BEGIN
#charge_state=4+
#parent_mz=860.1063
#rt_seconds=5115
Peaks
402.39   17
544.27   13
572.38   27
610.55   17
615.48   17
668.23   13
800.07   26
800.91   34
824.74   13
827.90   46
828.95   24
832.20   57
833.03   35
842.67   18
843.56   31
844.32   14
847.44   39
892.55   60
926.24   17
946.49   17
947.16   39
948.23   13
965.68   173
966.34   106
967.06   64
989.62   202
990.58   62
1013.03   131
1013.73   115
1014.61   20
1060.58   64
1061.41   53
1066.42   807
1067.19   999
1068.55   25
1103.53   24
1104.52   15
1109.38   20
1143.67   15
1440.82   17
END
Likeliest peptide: IQC(+57.02)AAGYEQSEHNVC(+57.02)QDIDEC(+71.04)TAGTHNC(+57.02)R (confidence 0.30)
Explained peaks: 965.68 = y24 3+, 1013.03 = y26 3+, 1066.42 = y27 3+, 544.27 = b5, 966.34 = y16-H2O 2+

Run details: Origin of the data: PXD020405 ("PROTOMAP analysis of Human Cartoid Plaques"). The analysed material came from Homo sapiens. Protease for the digest: trypsin. MS/MS fragmentation: CID. Fragment m/z values are accurate only to about 0.5.